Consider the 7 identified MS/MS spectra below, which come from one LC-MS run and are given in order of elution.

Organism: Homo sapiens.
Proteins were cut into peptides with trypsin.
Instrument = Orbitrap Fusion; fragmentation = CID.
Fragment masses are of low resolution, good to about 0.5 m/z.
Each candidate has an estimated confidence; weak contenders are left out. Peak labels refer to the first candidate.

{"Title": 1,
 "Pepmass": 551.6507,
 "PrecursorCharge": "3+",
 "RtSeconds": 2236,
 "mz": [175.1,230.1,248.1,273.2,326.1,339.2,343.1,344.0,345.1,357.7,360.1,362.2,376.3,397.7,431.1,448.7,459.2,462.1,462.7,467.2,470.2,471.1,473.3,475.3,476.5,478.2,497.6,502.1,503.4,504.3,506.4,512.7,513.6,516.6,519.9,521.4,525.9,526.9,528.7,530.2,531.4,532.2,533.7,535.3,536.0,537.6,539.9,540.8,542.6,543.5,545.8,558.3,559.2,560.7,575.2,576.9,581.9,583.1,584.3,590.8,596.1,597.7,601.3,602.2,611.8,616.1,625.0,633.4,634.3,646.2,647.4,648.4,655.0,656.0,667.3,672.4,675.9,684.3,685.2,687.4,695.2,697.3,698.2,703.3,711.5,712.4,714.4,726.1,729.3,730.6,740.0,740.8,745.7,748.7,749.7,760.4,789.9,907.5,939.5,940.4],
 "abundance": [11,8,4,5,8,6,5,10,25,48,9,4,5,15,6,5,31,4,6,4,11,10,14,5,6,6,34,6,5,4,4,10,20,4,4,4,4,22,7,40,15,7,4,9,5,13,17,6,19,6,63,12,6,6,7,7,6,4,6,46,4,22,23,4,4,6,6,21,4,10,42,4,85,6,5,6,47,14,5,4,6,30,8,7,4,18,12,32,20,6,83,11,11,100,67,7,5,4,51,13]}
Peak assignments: 175.1 is y1+ +R, 360.1 is y3+ +GQ, 473.3 is y4+ +L, 601.3 is y5+ +Q, 729.3 is y6+ +Q, 939.5 is y8+ +PL, 470.2 is y8++, 597.7 is y10++ +VR, 655.0 is y11++ +N, 345.1 is b1+ +(tmt)-D, 459.2 is b2+ +N, 558.3 is b3+ +V, 714.4 is b4+ +R, 357.7 is b4++, 462.7 is b6++ +PL, 526.9 is b7++ +Q, 590.8 is b8++ +Q, 647.4 is b9++ +L, 675.9 is b10++ +G, 740.0 is b11++ +Q, 343.1 is y3-NH3+, 584.3 is y5-NH3+, 530.2 is a3+, 545.8 is parent-H2O+++, 559.2 is b3+ isotope, 602.2 is y5+ isotope, 940.4 is y8+ isotope
Proposed peptide: (tmt)-DNVRPLQQLGQR, probability 0.99
Error: -1.1 ppm
Bonds covered: 10 of 11
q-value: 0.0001

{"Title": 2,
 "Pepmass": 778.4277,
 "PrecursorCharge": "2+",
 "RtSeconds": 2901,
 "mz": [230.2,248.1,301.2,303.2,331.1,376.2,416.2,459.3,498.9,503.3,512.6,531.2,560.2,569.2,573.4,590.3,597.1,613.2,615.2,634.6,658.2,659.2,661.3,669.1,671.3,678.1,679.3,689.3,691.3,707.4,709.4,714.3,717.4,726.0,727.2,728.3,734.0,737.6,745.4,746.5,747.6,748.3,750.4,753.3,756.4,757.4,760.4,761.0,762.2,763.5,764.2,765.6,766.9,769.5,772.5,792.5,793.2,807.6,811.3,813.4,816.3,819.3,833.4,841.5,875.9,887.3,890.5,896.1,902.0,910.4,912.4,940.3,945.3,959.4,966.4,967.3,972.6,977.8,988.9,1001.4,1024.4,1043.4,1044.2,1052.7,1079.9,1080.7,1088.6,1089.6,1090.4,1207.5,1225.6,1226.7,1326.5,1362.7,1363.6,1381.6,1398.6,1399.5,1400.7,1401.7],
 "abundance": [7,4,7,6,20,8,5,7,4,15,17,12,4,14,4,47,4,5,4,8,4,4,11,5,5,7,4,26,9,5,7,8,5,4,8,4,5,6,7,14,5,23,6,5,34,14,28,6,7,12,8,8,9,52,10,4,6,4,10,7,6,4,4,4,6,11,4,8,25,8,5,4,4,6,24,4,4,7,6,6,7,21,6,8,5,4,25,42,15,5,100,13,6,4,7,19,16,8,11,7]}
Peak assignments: 811.3 is y7+, 940.3 is y8+ +E, 1225.6 is y11+ +PST, 331.1 is b1+ +(tmt)-T, 745.4 is b5+, 816.3 is b6+ +A, 887.3 is b7+ +A, 569.2 is b9++ +HI, 1381.6 is b11+ +ML, 691.3 is b11++, 1207.5 is y11-H2O+, 727.2 is b5-H2O+, 1363.6 is b11-H2O+, 303.2 is a1+, 717.4 is a5+, 769.5 is parent-H2O++, 728.3 is b5-H2O+ isotope, 1226.7 is y11+ isotope
Proposed peptide: (tmt)-TPSTEAAHIMLR, probability 0.99
Error: +1.1 ppm
Bonds covered: 7 of 11
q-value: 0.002

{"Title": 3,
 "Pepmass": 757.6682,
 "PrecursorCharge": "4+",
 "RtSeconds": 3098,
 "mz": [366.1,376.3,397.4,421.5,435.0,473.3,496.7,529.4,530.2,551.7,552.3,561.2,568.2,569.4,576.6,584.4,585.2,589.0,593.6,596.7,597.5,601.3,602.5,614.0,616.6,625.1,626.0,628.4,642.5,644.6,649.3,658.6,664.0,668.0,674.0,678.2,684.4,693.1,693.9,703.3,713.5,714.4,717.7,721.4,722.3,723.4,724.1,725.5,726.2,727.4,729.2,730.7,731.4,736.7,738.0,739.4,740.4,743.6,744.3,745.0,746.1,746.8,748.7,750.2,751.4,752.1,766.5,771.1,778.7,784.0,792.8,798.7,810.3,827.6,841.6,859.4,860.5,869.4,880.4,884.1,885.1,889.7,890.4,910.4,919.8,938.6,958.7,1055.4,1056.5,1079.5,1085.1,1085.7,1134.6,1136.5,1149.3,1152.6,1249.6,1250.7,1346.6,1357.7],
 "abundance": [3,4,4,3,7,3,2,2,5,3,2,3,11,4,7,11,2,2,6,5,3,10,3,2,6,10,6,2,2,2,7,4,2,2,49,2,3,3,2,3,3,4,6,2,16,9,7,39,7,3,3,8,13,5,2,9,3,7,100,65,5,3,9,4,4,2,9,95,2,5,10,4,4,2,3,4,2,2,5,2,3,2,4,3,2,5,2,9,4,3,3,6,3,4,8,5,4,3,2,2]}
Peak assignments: 731.4 is y6+, 958.7 is y8+ +VQ, 1055.4 is y9+ +P, 1152.6 is y10+ +P, 1249.6 is y11+ +P, 625.1 is y11++, 1346.6 is y12+ +P, 674.0 is y12++, 722.3 is y13++ +P, 771.1 is y14++ +P, 744.3 is b11++, 1149.3 is b19++, 766.5 is b19+++, 792.8 is b12++ or b20-H2O+++, 1056.5 is y9+ isotope, 1250.7 is y11+ isotope
Proposed peptide: (tmt)-TEEQGIPRPLHPPPPPPVQPPQHPR, probability 0.99
Error: +1.0 ppm
Bonds covered: 8 of 24
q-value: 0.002

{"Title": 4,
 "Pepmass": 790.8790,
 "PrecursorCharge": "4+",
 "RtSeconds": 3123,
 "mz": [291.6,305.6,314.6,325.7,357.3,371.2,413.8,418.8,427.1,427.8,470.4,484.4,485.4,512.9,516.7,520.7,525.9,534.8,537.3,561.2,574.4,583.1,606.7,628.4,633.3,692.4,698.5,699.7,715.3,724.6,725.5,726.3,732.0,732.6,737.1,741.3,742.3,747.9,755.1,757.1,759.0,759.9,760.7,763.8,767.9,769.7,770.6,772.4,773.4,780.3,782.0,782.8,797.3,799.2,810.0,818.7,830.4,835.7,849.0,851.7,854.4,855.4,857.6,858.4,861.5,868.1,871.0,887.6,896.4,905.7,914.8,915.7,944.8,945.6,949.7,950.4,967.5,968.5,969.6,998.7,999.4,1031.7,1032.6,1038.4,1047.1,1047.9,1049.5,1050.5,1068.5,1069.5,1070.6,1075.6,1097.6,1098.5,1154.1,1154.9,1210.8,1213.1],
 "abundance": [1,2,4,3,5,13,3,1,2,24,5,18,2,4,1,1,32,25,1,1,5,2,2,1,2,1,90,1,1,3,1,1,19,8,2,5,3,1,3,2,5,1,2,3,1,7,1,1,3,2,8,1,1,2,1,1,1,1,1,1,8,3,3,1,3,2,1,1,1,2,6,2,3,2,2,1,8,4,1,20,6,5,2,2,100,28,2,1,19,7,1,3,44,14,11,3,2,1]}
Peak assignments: 998.7 is y19++, 698.5 is y20+++ +P, 1097.6 is y21++ +T, 732.0 is y21+++, 1154.1 is y22++ +I, 314.6 is b3++ +(tmt)-HTC(cam), 741.3 is b4+ +I, 371.2 is b4++, 854.4 is b5+ +L, 427.8 is b5++, 967.5 is b6+ +I, 484.4 is b6++, 525.9 is b7-H2O++, 534.8 is b7++ or y10++, 1047.1 is y20++ or b17++, 1068.5 is b7+ or y10+, 742.3 is b4+ isotope, 855.4 is b5+ isotope, 968.5 is b6+ isotope
Proposed peptide: (tmt)-HTC(cam)ILITPPANPC(cam)EDGSHTC(cam)APAGQAR, probability 0.98
Error: +0.6 ppm
Bonds covered: 6 of 26
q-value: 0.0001

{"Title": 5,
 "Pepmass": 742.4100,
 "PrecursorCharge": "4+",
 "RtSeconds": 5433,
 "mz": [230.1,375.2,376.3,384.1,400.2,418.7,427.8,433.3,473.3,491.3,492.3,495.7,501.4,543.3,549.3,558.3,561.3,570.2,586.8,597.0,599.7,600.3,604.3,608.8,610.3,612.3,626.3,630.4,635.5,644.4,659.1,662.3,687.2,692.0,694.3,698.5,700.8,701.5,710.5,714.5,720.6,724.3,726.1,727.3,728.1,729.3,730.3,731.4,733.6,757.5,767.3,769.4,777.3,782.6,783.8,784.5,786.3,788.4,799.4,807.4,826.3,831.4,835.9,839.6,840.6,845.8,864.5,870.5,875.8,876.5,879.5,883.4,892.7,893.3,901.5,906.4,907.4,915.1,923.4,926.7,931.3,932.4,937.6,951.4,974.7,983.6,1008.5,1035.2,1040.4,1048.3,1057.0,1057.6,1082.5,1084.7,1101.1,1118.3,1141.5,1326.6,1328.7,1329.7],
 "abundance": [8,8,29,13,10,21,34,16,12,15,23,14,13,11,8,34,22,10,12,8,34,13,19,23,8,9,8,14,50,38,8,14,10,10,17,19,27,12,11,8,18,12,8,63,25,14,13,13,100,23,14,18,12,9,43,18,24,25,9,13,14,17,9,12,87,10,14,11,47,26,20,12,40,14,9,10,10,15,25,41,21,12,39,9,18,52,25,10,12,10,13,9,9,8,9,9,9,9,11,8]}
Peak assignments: 376.3 is y1+ +K(tmt), 491.3 is y2+ +D, 604.3 is y3+ +L, 727.3 is y11++, 783.8 is y12++ +I, 840.6 is y13++ +I, 926.7 is y15++ +TA, 983.6 is y16++ +N, 543.3 is b3+ +(tmt)-EAL, 630.4 is b4+ +S, 767.3 is b5+ +H, 427.8 is b6++ +S, 501.4 is b7++ +F, 558.3 is b8++ +N, 608.8 is b9++ +T, 644.4 is b10++ +A, 700.8 is b11++ +I, 757.5 is b12++ +I, 1082.5 is b18++, 1118.3 is b19++ +A, 473.3 is y2-H2O+, 714.5 is y4-H2O+, 375.2 is b5-H2O++, 974.7 is y7+ or y16-H2O++
Proposed peptide: (tmt)-EALSHSFNTAIIPRPEGNAQLDK(tmt), probability 0.99
Error: +2.8 ppm
Bonds covered: 15 of 22
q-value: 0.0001

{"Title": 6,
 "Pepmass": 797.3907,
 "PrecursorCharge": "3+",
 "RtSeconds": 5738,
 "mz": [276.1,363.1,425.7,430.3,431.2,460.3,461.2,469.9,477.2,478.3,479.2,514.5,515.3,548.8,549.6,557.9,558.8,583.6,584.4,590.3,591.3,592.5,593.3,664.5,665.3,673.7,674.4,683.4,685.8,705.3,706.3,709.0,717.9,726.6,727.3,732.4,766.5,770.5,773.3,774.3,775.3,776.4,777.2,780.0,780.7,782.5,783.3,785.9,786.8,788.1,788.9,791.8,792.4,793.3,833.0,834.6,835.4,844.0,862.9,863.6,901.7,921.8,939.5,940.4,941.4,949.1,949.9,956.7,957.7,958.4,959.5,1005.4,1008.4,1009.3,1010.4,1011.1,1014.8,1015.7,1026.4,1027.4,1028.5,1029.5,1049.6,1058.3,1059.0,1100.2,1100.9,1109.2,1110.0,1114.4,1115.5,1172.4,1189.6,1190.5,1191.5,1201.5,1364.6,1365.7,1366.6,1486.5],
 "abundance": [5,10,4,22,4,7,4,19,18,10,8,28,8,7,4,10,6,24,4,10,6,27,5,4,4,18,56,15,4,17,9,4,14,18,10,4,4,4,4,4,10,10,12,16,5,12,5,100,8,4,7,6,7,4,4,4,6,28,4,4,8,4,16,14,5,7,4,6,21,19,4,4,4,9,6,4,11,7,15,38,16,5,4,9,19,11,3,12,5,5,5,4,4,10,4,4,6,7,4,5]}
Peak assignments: 276.1 is y2+ +TR, 363.1 is y3+ +S, 477.2 is y4+ +N, 590.3 is y5+ +L, 705.3 is y6+ +D, 792.4 is y7+ +S, 939.5 is y8+ +F, 1026.4 is y9+ +S, 1189.6 is y10+ +Y, 717.9 is y13++ +ASS, 430.3 is b2+ +(tmt)-LS, 1027.4 is b9+, 557.9 is b10++ +S, 1201.5 is b11+ +S, 1364.6 is b12+ +Y, 726.6 is b13++ +S, 957.7 is b17++, 1014.8 is b18++ +N, 1058.3 is b19++ +S, 775.3 is y7-NH3+, 1008.4 is y9-H2O+, 548.8 is b10-H2O++, 592.5 is b11-H2O++, 770.5 is a6+, 431.2 is b2+ isotope, 706.3 is y6+ isotope, 793.3 is y7+ isotope, 1028.5 is b9+ isotope, 1365.7 is b12+ isotope
Proposed peptide: (tmt)-LSPPSSSAASSYSFSDLNSTR, probability 0.99
Error: -4.1 ppm
Bonds covered: 13 of 20
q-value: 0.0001

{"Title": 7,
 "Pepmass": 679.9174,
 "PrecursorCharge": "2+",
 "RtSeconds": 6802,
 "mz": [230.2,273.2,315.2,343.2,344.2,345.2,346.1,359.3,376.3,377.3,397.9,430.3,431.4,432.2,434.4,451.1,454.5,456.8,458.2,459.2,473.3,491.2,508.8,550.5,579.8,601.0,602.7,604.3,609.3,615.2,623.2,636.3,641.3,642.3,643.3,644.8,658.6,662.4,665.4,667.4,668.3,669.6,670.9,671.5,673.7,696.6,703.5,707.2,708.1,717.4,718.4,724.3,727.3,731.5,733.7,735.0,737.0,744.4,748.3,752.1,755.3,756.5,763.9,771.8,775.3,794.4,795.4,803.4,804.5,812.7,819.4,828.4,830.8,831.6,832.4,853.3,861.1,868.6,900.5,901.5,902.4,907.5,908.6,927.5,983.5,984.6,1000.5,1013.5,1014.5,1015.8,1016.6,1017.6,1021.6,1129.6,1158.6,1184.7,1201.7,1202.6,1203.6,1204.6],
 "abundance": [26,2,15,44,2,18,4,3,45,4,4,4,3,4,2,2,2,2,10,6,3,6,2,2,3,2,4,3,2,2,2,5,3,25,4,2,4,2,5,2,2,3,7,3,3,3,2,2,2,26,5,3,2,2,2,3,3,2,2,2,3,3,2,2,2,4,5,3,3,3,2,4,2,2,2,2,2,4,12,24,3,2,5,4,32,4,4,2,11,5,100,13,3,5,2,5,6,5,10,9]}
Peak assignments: 376.3 is y1+ +K(tmt), 491.2 is y2+ +D, 604.3 is y3+ +L, 717.4 is y4+ +L, 832.4 is y5+ +D, 1016.6 is y7+ +PS, 343.2 is b1+ +(tmt)-I, 642.3 is b4+ +PSD, 755.3 is b5+ +L, 868.6 is b6+ +L, 983.5 is b7+ +D, 473.3 is y2-H2O+, 901.5 is y6-H2O+, 315.2 is a1+, 377.3 is y1+ isotope, 643.3 is b4+ isotope, 718.4 is y4+ isotope, 984.6 is b7+ isotope, 1017.6 is y7+ isotope
Proposed peptide: (tmt)-IPSDLLDK(tmt), probability 0.99
Error: -1.5 ppm
Bonds covered: 6 of 7
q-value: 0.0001